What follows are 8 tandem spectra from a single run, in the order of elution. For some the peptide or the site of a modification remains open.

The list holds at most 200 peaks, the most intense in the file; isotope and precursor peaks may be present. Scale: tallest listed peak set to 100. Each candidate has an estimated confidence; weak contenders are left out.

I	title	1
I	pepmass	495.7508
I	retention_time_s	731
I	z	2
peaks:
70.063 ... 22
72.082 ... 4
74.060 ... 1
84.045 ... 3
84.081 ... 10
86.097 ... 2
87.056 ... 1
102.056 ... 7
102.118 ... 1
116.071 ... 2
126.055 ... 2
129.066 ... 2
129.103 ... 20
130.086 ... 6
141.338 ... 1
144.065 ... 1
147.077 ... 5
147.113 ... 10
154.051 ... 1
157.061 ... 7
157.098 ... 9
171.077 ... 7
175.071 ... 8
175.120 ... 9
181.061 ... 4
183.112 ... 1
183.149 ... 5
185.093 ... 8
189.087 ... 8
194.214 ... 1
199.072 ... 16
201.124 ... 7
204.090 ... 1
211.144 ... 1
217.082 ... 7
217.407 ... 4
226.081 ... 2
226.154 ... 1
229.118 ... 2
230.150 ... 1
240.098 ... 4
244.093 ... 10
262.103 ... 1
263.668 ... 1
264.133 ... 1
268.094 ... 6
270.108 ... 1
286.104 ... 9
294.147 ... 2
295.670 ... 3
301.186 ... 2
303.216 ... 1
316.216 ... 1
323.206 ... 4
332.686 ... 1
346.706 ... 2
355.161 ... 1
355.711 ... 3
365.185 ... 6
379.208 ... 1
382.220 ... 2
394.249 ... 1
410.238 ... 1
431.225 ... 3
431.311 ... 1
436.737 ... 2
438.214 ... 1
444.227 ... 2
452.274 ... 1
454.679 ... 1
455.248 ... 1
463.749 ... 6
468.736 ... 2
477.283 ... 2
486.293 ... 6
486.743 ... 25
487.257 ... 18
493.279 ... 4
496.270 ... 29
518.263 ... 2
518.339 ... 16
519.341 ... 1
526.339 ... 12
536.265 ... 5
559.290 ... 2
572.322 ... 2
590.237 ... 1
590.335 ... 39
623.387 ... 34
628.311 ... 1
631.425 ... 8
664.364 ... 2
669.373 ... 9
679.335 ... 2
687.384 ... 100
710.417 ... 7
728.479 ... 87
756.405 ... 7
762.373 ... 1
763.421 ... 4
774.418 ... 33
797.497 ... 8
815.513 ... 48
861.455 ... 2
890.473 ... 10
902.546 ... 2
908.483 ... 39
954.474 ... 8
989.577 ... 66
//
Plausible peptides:
1) ESSPPKAM[+15.9949]K: 99%
Mods: oxidation on M8; Monoisotopic mass: 989.4852 Da; Mass error: +1.9 ppm
Peak annotations:
- Imm-P, 70.063
- Imm-E-H2O, 84.045
- Imm-K-NH3, 84.081
- a1, 102.056
- y1-H2O, 129.103
- y1-NH3, 130.086
- y1, 147.113
- a2, 189.087
- b2-H2O, 199.072
- b2, 217.082
- y2-CH4SO, 230.150
- b3-H2O, 286.104
- y2, 294.147
- y5^2+, 295.670
- y3-CH4SO, 301.186
- internal-PPK, 323.206
- y3, 365.185
- internal-SPPK, 410.238
- y8^2+, 431.225
- internal-PKAM[+15.9949], 444.227
- p-CH4SO^2+, 463.749
- p-H2O^2+, 486.743
- y4, 493.279
- y5-CH4SO, 526.339
- y5, 590.335
- y6-CH4SO, 623.387
- b7-H2O, 679.335
- y6, 687.384
- y7-CH4SO, 710.417
- y7-H2O, 756.405
- y7, 774.418
- y8, 861.455
Probable co-eluting peptide: SSSPLSKKR [z=2] - b2 175.071, y1 175.120, b3 262.103, y2 303.216, y3 431.311, y4 518.339, y5 631.425, y6 728.479, y7 815.513, y8 902.546

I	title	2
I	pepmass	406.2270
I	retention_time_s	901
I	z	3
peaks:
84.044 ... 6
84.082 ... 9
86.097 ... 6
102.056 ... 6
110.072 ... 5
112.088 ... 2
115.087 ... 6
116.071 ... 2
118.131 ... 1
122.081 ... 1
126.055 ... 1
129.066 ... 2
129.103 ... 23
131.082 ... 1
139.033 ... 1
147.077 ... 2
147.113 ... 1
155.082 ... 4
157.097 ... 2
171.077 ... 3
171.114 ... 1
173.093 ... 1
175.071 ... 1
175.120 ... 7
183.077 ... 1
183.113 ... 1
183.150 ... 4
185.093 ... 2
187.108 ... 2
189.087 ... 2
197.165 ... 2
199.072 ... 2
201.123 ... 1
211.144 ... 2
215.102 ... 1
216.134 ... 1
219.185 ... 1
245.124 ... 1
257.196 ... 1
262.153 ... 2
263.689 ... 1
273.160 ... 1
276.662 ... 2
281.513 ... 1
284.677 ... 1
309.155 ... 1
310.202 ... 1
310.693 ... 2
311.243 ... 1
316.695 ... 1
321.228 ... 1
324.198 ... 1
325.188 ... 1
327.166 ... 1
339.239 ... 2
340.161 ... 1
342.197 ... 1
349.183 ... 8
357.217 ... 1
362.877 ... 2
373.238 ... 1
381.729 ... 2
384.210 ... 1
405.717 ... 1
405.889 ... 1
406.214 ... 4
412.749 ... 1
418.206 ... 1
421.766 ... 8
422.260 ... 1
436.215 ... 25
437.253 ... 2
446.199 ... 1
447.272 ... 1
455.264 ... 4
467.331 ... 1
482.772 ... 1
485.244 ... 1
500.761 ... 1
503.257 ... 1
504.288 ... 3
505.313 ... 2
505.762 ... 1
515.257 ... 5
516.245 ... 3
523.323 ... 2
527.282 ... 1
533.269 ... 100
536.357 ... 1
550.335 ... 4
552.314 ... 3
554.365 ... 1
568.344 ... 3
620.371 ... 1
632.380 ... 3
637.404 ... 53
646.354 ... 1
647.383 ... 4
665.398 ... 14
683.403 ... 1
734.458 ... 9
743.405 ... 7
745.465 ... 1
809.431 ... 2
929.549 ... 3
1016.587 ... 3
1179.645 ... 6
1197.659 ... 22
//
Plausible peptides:
1) EASSPLKSNKR: 90%
Mods: none; Monoisotopic mass: 1215.6571 Da; Mass error: +1.7 ppm
Peak annotations:
- Imm-E-H2O, 84.044
- Imm-K-NH3, 84.082
- Imm-L/I, 86.097
- a1, 102.056
- Imm-R-NH3, 112.088
- a2, 173.093
- y1, 175.120
- b2-H2O, 183.077
- y5^2+, 316.695
- y6^2+, 373.238
- y7^2+, 421.766
- y4, 504.288
- y5, 632.380
- y6, 745.465
- y8, 929.549
- y9, 1016.587

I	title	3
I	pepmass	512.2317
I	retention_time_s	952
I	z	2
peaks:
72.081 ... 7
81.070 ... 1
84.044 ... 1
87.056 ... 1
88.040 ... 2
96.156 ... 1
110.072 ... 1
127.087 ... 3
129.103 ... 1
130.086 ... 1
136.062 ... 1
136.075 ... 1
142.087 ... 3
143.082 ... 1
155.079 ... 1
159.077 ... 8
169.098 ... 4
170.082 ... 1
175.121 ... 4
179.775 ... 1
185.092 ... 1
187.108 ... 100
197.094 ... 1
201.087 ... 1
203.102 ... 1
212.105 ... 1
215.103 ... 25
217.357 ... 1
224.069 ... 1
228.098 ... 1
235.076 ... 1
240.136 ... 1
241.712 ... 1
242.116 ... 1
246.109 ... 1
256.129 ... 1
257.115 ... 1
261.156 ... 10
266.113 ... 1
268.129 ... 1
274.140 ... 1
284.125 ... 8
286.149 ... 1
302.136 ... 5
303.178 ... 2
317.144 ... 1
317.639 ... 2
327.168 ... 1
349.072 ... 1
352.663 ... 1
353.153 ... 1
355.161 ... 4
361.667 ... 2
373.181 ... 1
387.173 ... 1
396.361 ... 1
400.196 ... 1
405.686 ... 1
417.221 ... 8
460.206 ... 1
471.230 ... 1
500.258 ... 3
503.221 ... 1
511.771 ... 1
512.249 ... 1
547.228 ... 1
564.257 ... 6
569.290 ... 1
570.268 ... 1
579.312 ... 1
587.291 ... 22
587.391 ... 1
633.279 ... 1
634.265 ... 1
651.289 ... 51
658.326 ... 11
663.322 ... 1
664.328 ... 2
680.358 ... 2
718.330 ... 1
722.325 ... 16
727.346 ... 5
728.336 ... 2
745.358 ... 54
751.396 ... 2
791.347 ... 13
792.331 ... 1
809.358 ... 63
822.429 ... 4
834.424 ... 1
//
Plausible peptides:
1) DVSASM[+15.9949]NQR: 99%
Mods: oxidation on M6; Monoisotopic mass: 1022.4451 Da; Mass error: +3.6 ppm
Peak annotations:
- Imm-V, 72.081
- Imm-Q-NH3, 84.044
- Imm-N, 87.056
- a1, 88.040
- internal-SA, 159.077
- y1, 175.121
- a2, 187.108
- b2-H2O, 197.094
- b2, 215.103
- internal-SAS-H2O, 228.098
- internal-SM[+15.9949], 235.076
- internal-SAS, 246.109
- a3, 274.140
- b3-H2O, 284.125
- y2-NH3, 286.149
- b3, 302.136
- y2, 303.178
- y5-H2O^2+, 317.144
- y5-NH3^2+, 317.639
- y6-H2O^2+, 352.663
- y6-NH3^2+, 353.153
- b4-H2O, 355.161
- y6^2+, 361.667
- y3-NH3, 400.196
- y3, 417.221
- b5, 460.206
- y4-CH4SO, 500.258
- p-H2O^2+, 503.221
- y4-NH3, 547.228
- y4, 564.257
- y5-CH4SO, 587.291
- y5-H2O, 633.279
- y5-NH3, 634.265
- y5, 651.289
- y6-CH4SO, 658.326
- y6, 722.325
- y7-CH4SO, 745.358
- y7-H2O, 791.347
- y7-NH3, 792.331
- y7, 809.358

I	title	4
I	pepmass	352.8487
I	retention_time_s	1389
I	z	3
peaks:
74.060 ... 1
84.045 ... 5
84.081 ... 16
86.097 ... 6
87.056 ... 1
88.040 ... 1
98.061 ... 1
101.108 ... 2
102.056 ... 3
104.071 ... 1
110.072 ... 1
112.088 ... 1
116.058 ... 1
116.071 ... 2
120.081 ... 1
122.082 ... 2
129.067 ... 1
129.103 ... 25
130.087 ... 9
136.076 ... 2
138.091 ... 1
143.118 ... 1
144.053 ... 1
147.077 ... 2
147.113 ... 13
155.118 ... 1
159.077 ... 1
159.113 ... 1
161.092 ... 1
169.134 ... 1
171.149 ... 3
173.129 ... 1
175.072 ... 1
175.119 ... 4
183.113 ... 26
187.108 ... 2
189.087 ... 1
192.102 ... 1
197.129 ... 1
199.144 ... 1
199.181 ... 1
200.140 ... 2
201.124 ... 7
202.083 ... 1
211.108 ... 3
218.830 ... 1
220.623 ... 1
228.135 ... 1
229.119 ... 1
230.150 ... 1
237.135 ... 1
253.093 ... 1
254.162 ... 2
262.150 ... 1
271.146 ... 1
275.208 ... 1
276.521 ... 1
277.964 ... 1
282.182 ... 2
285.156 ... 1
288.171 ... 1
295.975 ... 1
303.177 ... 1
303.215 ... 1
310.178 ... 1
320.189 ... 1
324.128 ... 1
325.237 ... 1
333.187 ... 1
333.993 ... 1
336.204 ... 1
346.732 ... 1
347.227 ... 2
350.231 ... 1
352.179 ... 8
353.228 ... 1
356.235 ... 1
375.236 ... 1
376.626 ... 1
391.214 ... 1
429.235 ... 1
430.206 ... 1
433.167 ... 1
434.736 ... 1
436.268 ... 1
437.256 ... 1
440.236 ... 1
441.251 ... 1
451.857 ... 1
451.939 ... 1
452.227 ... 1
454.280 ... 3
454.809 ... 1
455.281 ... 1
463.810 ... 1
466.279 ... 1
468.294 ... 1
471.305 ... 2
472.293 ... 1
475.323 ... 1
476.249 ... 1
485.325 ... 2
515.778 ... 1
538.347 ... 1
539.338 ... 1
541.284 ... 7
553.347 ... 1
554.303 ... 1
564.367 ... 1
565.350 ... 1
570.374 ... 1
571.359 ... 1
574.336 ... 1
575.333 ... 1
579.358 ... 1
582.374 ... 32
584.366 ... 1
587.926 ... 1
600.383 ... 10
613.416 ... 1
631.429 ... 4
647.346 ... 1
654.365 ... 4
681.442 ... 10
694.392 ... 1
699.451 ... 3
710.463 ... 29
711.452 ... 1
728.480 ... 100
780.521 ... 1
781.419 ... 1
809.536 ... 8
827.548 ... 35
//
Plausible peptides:
1) STSSDLYKR: 40%
Peak annotations:
- Imm-T, 74.060
- Imm-K-NH3, 84.081
- Imm-L/I, 86.097
- Imm-D, 88.040
- Imm-K, 101.108
- Imm-R-NH3, 112.088
- Imm-Y, 136.076
- a2, 161.092
- y1, 175.119
- b2, 189.087
- y2, 303.215
- y6^2+, 391.214
- y7^2+, 434.736
- y3, 466.279
- y8-H2O^2+, 476.249
- y4, 579.358
- y5, 694.392
- y6, 781.419

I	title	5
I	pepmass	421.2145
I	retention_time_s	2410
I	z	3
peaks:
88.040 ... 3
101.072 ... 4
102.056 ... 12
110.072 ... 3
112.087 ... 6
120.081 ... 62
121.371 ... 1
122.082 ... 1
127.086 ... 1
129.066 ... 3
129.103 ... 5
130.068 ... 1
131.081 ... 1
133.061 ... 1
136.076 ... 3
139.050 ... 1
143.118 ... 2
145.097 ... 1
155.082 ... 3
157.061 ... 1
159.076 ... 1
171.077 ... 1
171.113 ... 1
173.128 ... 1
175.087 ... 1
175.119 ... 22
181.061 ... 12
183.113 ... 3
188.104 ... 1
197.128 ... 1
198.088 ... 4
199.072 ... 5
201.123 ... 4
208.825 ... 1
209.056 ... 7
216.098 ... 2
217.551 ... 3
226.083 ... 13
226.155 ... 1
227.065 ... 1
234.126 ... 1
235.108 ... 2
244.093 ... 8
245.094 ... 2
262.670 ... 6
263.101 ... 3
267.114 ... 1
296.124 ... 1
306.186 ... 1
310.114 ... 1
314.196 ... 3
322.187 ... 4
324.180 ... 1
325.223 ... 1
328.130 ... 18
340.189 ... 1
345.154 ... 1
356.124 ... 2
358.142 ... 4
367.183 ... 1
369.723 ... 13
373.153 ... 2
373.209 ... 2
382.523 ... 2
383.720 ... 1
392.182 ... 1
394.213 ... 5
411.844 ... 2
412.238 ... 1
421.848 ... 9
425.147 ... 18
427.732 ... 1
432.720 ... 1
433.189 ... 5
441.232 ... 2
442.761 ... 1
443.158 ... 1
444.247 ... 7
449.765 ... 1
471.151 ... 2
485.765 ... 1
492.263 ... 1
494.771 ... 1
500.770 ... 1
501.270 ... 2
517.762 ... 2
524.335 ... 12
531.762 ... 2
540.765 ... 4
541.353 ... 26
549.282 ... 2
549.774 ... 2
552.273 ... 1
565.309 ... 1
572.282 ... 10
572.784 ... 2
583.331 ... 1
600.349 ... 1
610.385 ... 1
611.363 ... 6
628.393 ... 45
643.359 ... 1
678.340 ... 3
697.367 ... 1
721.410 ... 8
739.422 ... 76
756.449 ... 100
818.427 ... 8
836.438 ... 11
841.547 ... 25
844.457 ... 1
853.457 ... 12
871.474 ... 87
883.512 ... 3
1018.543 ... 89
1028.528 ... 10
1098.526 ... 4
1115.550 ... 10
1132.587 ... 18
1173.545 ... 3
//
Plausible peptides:
1) ENFDQSPLRR: 99%
Mods: none; Monoisotopic mass: 1260.6211 Da; Mass error: +0.5 ppm
Peak annotations:
- Imm-D, 88.040
- Imm-Q, 101.072
- a1, 102.056
- Imm-R-NH3, 112.087
- Imm-F, 120.081
- y1, 175.119
- a2, 216.098
- b2-H2O, 226.083
- b2-NH3, 227.065
- internal-FD-CO, 235.108
- b2, 244.093
- b2 isotope, 245.094
- y4-NH3^2+, 262.670
- internal-FD, 263.101
- y5-NH3^2+, 306.186
- y2-NH3, 314.196
- y6-H2O^2+, 369.723
- b3-H2O, 373.153
- y7-NH3^2+, 427.732
- y8-H2O^2+, 500.770
- y4-NH3, 524.335
- y4, 541.353
- y5-H2O, 610.385
- y5-NH3, 611.363
- y5, 628.393
- y6-NH3, 739.422
- y6, 756.449
- y7-H2O, 853.457
- y7, 871.474
- y8, 1018.543
- y9-NH3, 1115.550
- y9, 1132.587

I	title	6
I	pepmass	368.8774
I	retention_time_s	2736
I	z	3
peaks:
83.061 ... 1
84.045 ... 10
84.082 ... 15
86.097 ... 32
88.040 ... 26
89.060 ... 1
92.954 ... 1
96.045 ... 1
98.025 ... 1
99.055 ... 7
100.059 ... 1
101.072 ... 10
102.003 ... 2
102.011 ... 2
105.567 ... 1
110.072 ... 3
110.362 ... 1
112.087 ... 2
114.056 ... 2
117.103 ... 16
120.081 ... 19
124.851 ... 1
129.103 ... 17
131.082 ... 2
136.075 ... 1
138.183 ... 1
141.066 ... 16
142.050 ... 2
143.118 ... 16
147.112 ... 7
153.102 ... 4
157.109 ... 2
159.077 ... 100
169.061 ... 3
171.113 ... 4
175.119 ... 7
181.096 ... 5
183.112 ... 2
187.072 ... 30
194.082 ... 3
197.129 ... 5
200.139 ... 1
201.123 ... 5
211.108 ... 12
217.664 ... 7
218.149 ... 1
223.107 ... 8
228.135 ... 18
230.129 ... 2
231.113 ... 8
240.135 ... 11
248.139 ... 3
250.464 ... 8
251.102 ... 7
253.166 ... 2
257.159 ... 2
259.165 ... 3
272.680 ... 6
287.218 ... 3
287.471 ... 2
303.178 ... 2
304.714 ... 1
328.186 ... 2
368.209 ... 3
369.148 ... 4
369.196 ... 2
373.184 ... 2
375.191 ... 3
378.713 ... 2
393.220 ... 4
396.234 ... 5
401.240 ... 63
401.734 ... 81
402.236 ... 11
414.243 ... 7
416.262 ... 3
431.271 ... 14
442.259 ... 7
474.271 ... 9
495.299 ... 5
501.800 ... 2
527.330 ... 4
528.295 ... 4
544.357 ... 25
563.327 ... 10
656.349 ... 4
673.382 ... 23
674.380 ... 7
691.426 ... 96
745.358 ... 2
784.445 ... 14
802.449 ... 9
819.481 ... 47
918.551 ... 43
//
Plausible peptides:
1) DAVQFIRQK: 99%
Mods: none; Monoisotopic mass: 1103.6087 Da; Mass error: +1.5 ppm
Peak annotations:
- Imm-Q-NH3, 84.045
- Imm-K-NH3, 84.082
- Imm-L/I, 86.097
- a1, 88.040
- Imm-Q, 101.072
- Imm-R-NH3, 112.087
- Imm-F, 120.081
- y1-H2O, 129.103
- internal-AV-CO, 143.118
- y1, 147.112
- a2, 159.077
- b2-H2O, 169.061
- internal-AV, 171.113
- b2, 187.072
- internal-VQ-CO, 200.139
- internal-VQ, 228.135
- y2-H2O, 257.159
- y4^2+, 272.680
- y6-NH3^2+, 401.734
- y6-NH3^2+ isotope, 402.236
- y3-NH3, 414.243
- y3, 431.271
- y8^2+, 495.299
- y4-NH3, 527.330
- y4, 544.357
- b6-H2O, 656.349
- y5, 691.426
- y6-NH3, 802.449
- y6, 819.481
- y7, 918.551

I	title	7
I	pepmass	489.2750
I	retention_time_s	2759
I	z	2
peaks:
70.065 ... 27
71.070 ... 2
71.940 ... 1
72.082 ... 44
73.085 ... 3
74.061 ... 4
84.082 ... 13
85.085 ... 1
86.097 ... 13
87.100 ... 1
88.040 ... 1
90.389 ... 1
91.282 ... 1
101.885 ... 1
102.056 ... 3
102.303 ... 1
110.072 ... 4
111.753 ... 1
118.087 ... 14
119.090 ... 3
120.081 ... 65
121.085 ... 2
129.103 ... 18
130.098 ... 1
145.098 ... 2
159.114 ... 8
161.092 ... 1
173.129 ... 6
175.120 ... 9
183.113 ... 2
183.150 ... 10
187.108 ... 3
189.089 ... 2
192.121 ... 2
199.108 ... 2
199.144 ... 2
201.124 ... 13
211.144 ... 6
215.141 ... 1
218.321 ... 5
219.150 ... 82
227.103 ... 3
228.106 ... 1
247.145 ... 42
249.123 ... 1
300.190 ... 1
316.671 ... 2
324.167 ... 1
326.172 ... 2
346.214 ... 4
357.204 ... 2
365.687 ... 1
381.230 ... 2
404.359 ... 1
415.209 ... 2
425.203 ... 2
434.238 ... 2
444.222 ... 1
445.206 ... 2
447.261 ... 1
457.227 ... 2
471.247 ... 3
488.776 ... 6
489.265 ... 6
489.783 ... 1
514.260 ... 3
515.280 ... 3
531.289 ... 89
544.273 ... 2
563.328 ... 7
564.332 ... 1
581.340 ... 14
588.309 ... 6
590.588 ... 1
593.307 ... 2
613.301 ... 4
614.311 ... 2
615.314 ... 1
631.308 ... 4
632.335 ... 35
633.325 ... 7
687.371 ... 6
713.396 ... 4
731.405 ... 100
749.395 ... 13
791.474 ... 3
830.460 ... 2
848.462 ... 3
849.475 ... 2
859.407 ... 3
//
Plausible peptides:
1) FVVTPGTTR: 99%
Mods: none; Monoisotopic mass: 976.5342 Da; Mass error: +1.3 ppm
Peak annotations:
- Imm-P, 70.065
- Imm-P isotope, 71.070
- Imm-V, 72.082
- Imm-V isotope, 73.085
- Imm-T, 74.061
- Imm-F, 120.081
- Imm-F isotope, 121.085
- internal-VT-CO, 173.129
- y1, 175.120
- internal-VT-H2O, 183.113
- internal-TP, 199.108
- internal-VV, 199.144
- internal-VT, 201.124
- a2, 219.150
- b2, 247.145
- internal-VVT, 300.190
- y6^2+, 316.671
- b3, 346.214
- y7-H2O^2+, 357.204
- y4, 434.238
- b4, 447.261
- y5-NH3, 514.260
- y5, 531.289
- y6, 632.335
- y7-H2O, 713.396
- y7, 731.405

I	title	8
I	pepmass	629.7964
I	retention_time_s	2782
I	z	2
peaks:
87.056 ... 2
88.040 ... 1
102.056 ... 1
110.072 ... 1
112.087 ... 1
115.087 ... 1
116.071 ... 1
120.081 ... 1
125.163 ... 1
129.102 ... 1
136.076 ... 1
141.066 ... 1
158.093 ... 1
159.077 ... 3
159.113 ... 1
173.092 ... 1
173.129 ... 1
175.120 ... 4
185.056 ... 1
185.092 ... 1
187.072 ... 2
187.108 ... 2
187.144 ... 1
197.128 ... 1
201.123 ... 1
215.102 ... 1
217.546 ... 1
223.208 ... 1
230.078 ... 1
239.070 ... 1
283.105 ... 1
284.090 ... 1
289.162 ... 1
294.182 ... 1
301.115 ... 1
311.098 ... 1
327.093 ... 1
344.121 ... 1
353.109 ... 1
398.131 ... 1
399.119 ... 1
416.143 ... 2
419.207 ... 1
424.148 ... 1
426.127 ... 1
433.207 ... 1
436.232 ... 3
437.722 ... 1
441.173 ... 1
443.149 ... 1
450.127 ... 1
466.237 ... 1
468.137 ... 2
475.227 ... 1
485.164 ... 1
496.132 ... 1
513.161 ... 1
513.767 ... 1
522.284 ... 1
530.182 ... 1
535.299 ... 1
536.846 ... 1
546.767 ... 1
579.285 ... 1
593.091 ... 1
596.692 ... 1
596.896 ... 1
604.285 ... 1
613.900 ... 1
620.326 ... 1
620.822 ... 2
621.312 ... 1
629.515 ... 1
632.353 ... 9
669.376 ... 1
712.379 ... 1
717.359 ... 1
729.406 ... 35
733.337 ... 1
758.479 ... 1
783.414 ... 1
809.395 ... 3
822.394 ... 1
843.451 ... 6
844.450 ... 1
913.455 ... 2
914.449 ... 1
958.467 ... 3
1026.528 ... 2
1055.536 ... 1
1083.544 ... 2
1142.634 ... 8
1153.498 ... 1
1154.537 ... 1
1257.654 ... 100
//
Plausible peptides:
1) DANDNPPVFNR: 99%
Mods: none; Monoisotopic mass: 1257.5738 Da; Mass error: +3.5 ppm
Peak annotations:
- Imm-N, 87.056
- a1, 88.040
- Imm-R-NH3, 112.087
- Imm-F, 120.081
- y1-NH3, 158.093
- a2, 159.077
- y1, 175.120
- b2, 187.072
- b3-H2O, 283.105
- b3-NH3, 284.090
- y2, 289.162
- internal-PPV, 294.182
- b3, 301.115
- internal-NDN, 344.121
- b4-H2O, 398.131
- b4-NH3, 399.119
- b4, 416.143
- y3-NH3, 419.207
- y3, 436.232
- internal-NDNP, 441.173
- b5-NH3, 513.161
- b5, 530.182
- y4, 535.299
- y5, 632.353
- y6-NH3, 712.379
- y6, 729.406
- y7, 843.451
- y7 isotope, 844.450
- y8, 958.467
Probable co-eluting peptide: DVIGRIENGER [z=2] - b2 215.102, y4 475.227, y6 717.359, b10 1083.544, y10 1142.634

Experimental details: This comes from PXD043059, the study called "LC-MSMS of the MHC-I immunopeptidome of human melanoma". Material from Homo sapiens was analysed. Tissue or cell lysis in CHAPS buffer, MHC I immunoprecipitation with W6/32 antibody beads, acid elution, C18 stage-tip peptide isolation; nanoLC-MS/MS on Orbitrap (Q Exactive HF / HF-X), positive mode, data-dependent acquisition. Recorded for this sample: extract: MHC class I immunoprecipitated peptides. The peptides were analyzed without enzymatic digestion.